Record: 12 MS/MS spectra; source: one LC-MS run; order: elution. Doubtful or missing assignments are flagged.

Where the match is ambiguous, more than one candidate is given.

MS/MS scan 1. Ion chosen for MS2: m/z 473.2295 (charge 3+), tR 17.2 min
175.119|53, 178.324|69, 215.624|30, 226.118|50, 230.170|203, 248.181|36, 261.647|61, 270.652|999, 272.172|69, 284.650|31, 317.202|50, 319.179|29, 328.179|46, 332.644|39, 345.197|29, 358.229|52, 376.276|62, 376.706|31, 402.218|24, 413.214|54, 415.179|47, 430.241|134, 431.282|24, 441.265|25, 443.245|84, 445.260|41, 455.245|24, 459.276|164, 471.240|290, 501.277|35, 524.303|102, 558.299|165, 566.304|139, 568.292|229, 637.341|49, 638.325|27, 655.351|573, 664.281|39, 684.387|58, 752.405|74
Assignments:
| m/z | ion |
|---|---|
| 175.12 | y1 |
| 430.24 | y4 |
| 215.62 | y4++ |
| 501.28 | y5 |
| 558.30 | y6 |
| 655.35 | y7 |
| 328.18 | y7++ |
| 752.41 | y8 |
| 376.71 | y8++ |
| 345.20 | b1 |
| 402.22 | b2 |
| 413.21 | y4-NH3 |
| 637.34 | y7-H2O |
| 638.33 | y7-NH3 |
| 471.24 | b3-H3PO4 |
| 568.29 | b4-H3PO4 |
| 317.20 | a1 |
| 226.12 | internal PGA |
| 230.17 | tag ion |
ID: (tmt)-N(deam)GS(ph)PPPGAPASR [90%]
Explained intensity: 49%; Cleavages seen: 8 of 11; Source protein: TSC22 domain family protein 4 (Tsc22d4, Q9EQN3); Observed mass: 1416.667 Da; Stretches of unproven order: S3-P4, P9-S11

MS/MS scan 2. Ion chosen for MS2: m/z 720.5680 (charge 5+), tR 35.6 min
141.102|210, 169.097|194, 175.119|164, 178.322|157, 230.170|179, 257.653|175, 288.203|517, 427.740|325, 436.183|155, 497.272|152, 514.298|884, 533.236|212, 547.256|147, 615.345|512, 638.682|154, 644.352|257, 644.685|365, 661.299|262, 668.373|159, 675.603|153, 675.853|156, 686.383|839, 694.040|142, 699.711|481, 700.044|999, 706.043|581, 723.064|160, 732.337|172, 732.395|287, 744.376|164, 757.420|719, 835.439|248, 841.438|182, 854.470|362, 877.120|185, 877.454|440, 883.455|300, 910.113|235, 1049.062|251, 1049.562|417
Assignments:
| m/z | ion |
|---|---|
| 175.12 | y1 |
| 288.20 | y2 |
| 514.30 | y4 |
| 257.65 | y4++ |
| 615.35 | y5 |
| 686.38 | y6 |
| 757.42 | y7 |
| 854.47 | y8 |
| 427.74 | y8++ |
| 547.26 | b3 |
| 661.30 | b4 |
| 732.34 | b5 |
| 497.27 | y4-NH3 |
| 668.37 | y6-H2O |
| 1049.06 | b14-H3PO4++ |
| 141.10 | internal AP-CO |
| 169.10 | internal AP |
| 230.17 | tag ion |
| 1049.56 | b14-H3PO4++ M+1 |
ID: (tmt)-N(deam)SDNAPEK(tmt)GNK(tmt)S(ph)PSPPPDGSPAATPEIR [90%]
Explained intensity: 52%; Cleavages seen: 10 of 27; Source protein: Bridging integrator 1 (Bin1, A0AAQ4VMS1); Observed mass: 3597.804 Da; Stretches of unproven order: N1-D3, P6-S20, P25-E26

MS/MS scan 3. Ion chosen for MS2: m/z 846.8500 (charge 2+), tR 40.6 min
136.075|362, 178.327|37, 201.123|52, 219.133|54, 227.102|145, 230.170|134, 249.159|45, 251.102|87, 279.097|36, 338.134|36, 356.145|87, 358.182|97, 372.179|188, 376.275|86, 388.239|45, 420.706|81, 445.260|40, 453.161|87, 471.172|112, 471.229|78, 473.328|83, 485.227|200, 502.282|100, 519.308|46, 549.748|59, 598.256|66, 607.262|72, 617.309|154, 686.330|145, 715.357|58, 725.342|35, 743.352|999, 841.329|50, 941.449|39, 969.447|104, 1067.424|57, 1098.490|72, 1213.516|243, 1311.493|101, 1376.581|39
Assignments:
| m/z | ion |
|---|---|
| 219.13 | y2 |
| 388.24 | b2 |
| 445.26 | b3 |
| 502.28 | b4 |
| 617.31 | b5 |
| 841.33 | b7 |
| 1067.42 | b9 |
| 1311.49 | b11 |
| 201.12 | y2-H2O |
| 686.33 | b6-H3PO4 |
| 743.35 | b7-H3PO4 |
| 969.45 | b9-H3PO4 |
| 1098.49 | b10-H3PO4 |
| 1213.52 | b11-H3PO4 |
| 1376.58 | b12-H3PO4 |
| 227.10 | internal PE |
| 251.10 | internal DY-CO |
| 279.10 | internal DY |
| 338.13 | internal PEE-H2O |
| 356.15 | internal PEE |
| 471.17 | internal PEED |
| 136.08 | immonium Y |
| 230.17 | tag ion |
ID: (tmt)-GTGGDS(ph)GPEEDYLS [99%]
Explained intensity: 71%; Cleavages seen: 8 of 13; Source protein: Synaptopodin-2 (Synpo2, Q91YE8); Observed mass: 1691.685 Da; Stretches of unproven order: G1-T2, S6-G7, P8-E9, E10-D11, L13-S14

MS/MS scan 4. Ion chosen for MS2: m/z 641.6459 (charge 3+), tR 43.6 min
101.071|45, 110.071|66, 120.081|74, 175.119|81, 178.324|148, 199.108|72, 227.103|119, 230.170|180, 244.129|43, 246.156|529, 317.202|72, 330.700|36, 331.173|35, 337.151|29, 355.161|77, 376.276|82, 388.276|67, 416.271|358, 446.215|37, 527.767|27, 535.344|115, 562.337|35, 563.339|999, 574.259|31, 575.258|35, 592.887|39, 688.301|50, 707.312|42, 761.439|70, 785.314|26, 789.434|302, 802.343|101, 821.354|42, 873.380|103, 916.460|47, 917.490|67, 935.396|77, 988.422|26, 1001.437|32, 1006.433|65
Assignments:
| m/z | ion |
|---|---|
| 175.12 | y1 |
| 246.16 | y2 |
| 707.31 | y5 |
| 821.35 | y6 |
| 935.40 | y7 |
| 1006.43 | y8 |
| 317.20 | b1 |
| 416.27 | b2 |
| 563.34 | b3 |
| 789.43 | b5 |
| 917.49 | b6 |
| 446.22 | y3-H2O |
| 575.26 | y4-H2O |
| 988.42 | y8-H2O |
| 388.28 | a2 |
| 535.34 | a3 |
| 761.44 | a5 |
| 199.11 | internal PE-CO |
| 227.10 | internal PE |
| 337.15 | internal PEQ-H2O |
| 355.16 | internal PEQ |
| 101.07 | immonium Q |
| 120.08 | immonium F |
| 230.17 | tag ion |
ID: (tmt)-SVFPEQANNNEW(diox)AR [90%]
Explained intensity: 80%; Cleavages seen: 10 of 13; Source protein: 26S proteasome non-ATPase regulatory subunit 3 (Psmd3, P14685); Observed mass: 1921.916 Da; Stretches of unproven order: P4-E5, N10-W12

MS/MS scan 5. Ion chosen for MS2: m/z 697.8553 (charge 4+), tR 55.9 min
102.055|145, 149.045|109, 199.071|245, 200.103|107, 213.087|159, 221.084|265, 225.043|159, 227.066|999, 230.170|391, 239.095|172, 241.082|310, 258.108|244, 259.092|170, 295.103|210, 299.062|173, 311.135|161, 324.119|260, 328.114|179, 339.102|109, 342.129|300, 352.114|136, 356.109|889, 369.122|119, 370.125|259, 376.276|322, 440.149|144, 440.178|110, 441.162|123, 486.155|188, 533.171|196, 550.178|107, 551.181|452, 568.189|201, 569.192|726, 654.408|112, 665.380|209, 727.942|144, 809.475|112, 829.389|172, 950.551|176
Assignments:
| m/z | ion |
|---|---|
| 376.28 | y1 |
| 950.55 | y6 |
| 654.41 | y7++ |
| 727.94 | y8++ |
| 809.48 | y9++ |
| 102.06 | immonium E |
| 230.17 | tag ion |
ID: (tmt)-SSTS(ph)SWPEYFK(tmt)PTFTQK(tmt) [20%]; (tmt)-SSTSS(ph)WPEYFK(tmt)PTFTQK(tmt) [15%]; (tmt)-SS(ph)TSSWPEYFK(tmt)PTFTQK(tmt) [15%]; (tmt)-SST(ph)SSWPEYFK(tmt)PTFTQK(tmt) [10%]
Observed mass: 2787.392 Da

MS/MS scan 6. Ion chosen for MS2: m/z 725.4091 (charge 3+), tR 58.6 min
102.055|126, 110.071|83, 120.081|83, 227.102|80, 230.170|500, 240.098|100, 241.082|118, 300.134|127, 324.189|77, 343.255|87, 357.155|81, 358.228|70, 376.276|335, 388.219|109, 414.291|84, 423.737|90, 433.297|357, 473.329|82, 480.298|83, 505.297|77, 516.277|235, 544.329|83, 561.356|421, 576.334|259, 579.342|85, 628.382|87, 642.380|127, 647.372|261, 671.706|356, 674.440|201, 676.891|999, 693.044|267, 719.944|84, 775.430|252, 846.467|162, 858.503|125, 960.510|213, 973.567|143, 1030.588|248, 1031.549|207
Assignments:
| m/z | ion |
|---|---|
| 376.28 | y1 |
| 433.30 | y2 |
| 561.36 | y3 |
| 674.44 | y4 |
| 973.57 | y6 |
| 1030.59 | y7 |
| 358.23 | b1 |
| 505.30 | b2 |
| 576.33 | b3 |
| 647.37 | b4 |
| 775.43 | b5 |
| 846.47 | b6 |
| 960.51 | b7 |
| 1031.55 | b8 |
| 544.33 | y3-NH3 |
| 300.13 | internal PW(ox) |
| 357.16 | internal GPW(ox) |
| 120.08 | immonium F |
| 230.17 | tag ion |
ID: (tmt)-QFAAQANAIGPW(ox)IQGK(tmt) [70%]
Observed mass: 2173.205 Da

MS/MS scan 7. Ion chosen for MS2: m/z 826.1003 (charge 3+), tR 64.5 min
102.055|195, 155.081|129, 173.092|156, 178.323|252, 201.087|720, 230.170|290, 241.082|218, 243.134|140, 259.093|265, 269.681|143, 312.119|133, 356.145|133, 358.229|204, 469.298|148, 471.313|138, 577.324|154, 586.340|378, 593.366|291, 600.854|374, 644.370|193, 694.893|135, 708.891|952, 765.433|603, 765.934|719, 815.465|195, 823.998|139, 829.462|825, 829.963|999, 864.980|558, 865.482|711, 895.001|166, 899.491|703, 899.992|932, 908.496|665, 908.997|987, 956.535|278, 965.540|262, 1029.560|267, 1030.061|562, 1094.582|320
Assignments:
| m/z | ion |
|---|---|
| 358.23 | b1 |
| 471.31 | b2 |
| 586.34 | b3 |
| 600.85 | b6++ |
| 644.37 | b7++ |
| 708.89 | b8++ |
| 765.43 | b9++ |
| 829.46 | b10++ |
| 864.98 | b11++ |
| 908.50 | b12++ |
| 1029.56 | b14++ |
| 201.09 | y2-H2O |
| 899.49 | b12-H2O++ |
| 899.99 | b12-NH3++ |
| 956.54 | b13-NH3++ |
| 241.08 | internal EE-H2O |
| 243.13 | internal EL |
| 259.09 | internal EE |
| 102.06 | immonium E |
| 230.17 | tag ion |
| 765.93 | b9++ M+1 |
| 829.96 | b10++ M+1 |
| 865.48 | b11++ M+1 |
| 909.00 | b12++ M+1 |
| 1030.06 | b14++ M+1 |
ID: (tmt)-QIDQEK(tmt)SELQASLEEAEA [99%]
Explained intensity: 82%; Cleavages seen: 11 of 17; Source protein: Myosin-4 (Myh4, Q5SX39); Observed mass: 2475.279 Da; Stretches of unproven order: Q4-K6, L13-E14, E15-A18

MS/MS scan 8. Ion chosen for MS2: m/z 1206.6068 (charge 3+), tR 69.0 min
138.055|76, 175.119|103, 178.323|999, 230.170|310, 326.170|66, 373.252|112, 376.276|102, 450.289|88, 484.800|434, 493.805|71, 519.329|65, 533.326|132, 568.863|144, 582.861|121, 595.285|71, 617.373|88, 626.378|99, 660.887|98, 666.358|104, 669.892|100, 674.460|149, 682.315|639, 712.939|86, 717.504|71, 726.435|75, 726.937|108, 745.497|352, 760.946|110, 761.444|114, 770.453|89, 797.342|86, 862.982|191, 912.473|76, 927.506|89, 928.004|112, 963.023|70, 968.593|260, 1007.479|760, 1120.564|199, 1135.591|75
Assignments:
| m/z | ion |
|---|---|
| 175.12 | y1 |
| 595.29 | y5 |
| 682.32 | y6 |
| 797.34 | y7 |
| 1007.48 | y9 |
| 1120.56 | y10 |
| 674.46 | b2 |
| 745.50 | b3 |
| 373.25 | b3++ |
| 450.29 | b5++ |
| 493.81 | b6++ |
| 968.59 | b6-H2O |
| 484.80 | b6-H2O++ |
| 533.33 | b7-H2O++ |
| 582.86 | b8-H2O++ |
| 626.38 | b9-H2O++ |
| 669.89 | b10-H3PO4++ |
| 726.44 | b11-H3PO4++ |
| 862.98 | b14-H3PO4++ |
| 717.50 | a3 |
| 326.17 | internal PLN(deam) |
| 230.17 | tag ion |
| 726.94 | b11-H3PO4++ M+1 |
ID: (tmt)-SK(tmt)APGSPVSS(ph)LSADQASSSTLLPLN(deam)SGEFSR selected as M+1 [90%]
Explained intensity: 65%; Cleavages seen: 10 of 30; Source protein: Tether containing UBX domain for GLUT4 (Aspscr1, Q8VBT9); Observed mass: 3616.799 Da (M+1 peak); Stretches of unproven order: S1-K2, P4-G5, P7-L21, P23-L24, G27-S30

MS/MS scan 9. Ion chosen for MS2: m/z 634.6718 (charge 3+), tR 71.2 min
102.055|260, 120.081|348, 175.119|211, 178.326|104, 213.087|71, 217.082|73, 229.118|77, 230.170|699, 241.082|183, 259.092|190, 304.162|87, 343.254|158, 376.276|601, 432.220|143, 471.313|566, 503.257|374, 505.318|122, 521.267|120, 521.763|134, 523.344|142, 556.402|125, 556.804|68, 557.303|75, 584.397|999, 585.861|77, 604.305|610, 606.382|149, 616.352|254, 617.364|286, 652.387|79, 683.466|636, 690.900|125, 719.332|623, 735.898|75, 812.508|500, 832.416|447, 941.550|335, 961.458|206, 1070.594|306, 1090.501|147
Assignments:
| m/z | ion |
|---|---|
| 175.12 | y1 |
| 304.16 | y2 |
| 432.22 | y3 |
| 503.26 | y4 |
| 604.31 | y5 |
| 719.33 | y6 |
| 832.42 | y7 |
| 961.46 | y8 |
| 1090.50 | y9 |
| 343.25 | b1 |
| 471.31 | b2 |
| 584.40 | b3 |
| 683.47 | b4 |
| 812.51 | b5 |
| 941.55 | b6 |
| 1070.59 | b7 |
| 556.40 | a3 |
| 217.08 | internal DT |
| 229.12 | internal VE |
| 241.08 | internal EE-H2O |
| 259.09 | internal EE |
| 102.06 | immonium E |
| 230.17 | tag ion |
ID: (tmt)-IQLVEEELDTAQER [75%]
Observed mass: 1900.994 Da

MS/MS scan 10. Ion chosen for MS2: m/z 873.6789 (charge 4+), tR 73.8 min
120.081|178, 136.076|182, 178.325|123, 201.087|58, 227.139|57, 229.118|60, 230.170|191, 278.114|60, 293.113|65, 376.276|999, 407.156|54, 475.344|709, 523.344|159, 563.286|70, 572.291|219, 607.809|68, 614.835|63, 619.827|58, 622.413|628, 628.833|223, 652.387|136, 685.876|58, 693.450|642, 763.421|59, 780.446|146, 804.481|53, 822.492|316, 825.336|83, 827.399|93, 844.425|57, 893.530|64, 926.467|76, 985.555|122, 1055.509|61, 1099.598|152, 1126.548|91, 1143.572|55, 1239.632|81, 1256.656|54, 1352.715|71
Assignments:
| m/z | ion |
|---|---|
| 376.28 | y1 |
| 475.34 | y2 |
| 844.43 | b6 |
| 1143.57 | b9 |
| 120.08 | immonium F |
| 136.08 | immonium Y |
| 230.17 | tag ion |
ID: (tmt)-GSPFPEVAESVQQELESY(ph)RAQEDEVK(tmt) selected as M+2 [40%]; (tmt)-GSPFPEVAESVQQELES(ph)YRAQEDEVK(tmt) selected as M+2 [5%]; (tmt)-GSPFPEVAES(ph)VQQELESYRAQEDEVK(tmt) selected as M+2 [5%]
Observed mass: 3490.686 Da (M+2 peak)

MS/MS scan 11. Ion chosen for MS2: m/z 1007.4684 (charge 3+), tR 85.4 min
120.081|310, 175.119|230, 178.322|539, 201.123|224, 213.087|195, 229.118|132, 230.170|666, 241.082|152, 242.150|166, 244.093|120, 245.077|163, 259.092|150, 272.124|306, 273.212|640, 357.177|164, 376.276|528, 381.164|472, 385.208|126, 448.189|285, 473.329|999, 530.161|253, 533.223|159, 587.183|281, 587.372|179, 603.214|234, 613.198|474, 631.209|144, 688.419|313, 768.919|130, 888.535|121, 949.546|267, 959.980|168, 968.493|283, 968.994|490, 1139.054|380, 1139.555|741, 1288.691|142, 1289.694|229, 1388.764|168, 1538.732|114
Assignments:
| m/z | ion |
|---|---|
| 175.12 | y1 |
| 949.55 | y8 |
| 1538.73 | y13 |
| 968.49 | y16++ |
| 1139.05 | y19++ |
| 381.16 | b1 |
| 530.16 | b2 |
| 631.21 | b3 |
| 959.98 | y16-NH3++ |
| 613.20 | b3-H2O |
| 603.21 | a3 |
| 230.17 | tag ion |
| 968.99 | y16++ M+1 |
| 1139.56 | y19++ M+1 |
ID: (tmt)-C(triox)C(mmts)TLPEDQRLPC(mmts)VEDYLSAILNR [40%]
Observed mass: 3019.383 Da

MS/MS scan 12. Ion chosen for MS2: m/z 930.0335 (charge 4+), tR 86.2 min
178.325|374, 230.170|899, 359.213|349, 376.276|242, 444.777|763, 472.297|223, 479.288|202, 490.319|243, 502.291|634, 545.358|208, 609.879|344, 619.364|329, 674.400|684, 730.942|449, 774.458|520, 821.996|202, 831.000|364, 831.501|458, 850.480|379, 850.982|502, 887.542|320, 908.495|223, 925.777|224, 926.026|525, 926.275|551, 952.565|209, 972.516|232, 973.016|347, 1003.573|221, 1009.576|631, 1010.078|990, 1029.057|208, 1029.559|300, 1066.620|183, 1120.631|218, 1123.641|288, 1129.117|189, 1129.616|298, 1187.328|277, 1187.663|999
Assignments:
| m/z | ion |
|---|---|
| 376.28 | y1 |
| 490.32 | y2 |
| 444.78 | y5++ |
| 1003.57 | y6 |
| 502.29 | y6++ |
| 850.48 | y12++ |
| 972.52 | y14++ |
| 1029.06 | y15++ |
| 1129.12 | y17++ |
| 359.21 | b1 |
| 472.30 | b2 |
| 619.36 | b3 |
| 545.36 | b5++ |
| 609.88 | b6++ |
| 674.40 | b7++ |
| 730.94 | b8++ |
| 774.46 | b9++ |
| 831.00 | b10++ |
| 887.54 | b11++ |
| 1009.58 | b13++ |
| 822.00 | b10-H2O++ |
| 925.78 | p-NH3++++ |
| 230.17 | tag ion |
| 831.50 | b10++ M+1 |
| 850.98 | y12++ M+1 |
| 926.03 | p-NH3++++ M+1 |
| 926.28 | p-NH3++++ M+2 |
| 973.02 | y14++ M+1 |
| 1010.08 | b13++ M+1 |
| 1029.56 | y15++ M+1 |
| 1129.62 | y17++ M+1 |
ID: (tmt)-ELFLK(tmt)EEISLLEDLNQVIEN(deam)RLENK(tmt) [85%]; (tmt)-ELFLK(tmt)EEISLLEDLN(deam)QVIENRLENK(tmt) [5%]
Explained intensity: 81%; Cleavages seen: 15 of 24; Source protein: Sarcalumenin (Srl, Q7TQ48); Observed mass: 3716.105 Da; Stretches of unproven order: L4-K5, E12-D13, L14-E19, R21-E23

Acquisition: Species of origin: Mus musculus. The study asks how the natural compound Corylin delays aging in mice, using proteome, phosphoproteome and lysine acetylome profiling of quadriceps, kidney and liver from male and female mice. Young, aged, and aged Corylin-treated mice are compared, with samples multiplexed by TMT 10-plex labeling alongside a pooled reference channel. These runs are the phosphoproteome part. The sample: strain: C57BL/6J; material: quadriceps muscle; extract: TiO2 phosphopeptide enrichment (acetyl-lysine flow-through); sex: male; mixed groups: young, aged, aged + Corylin, pooled reference. The protease used was trypsin. The experiment used Orbitrap Fusion Lumos as its mass spectrometer.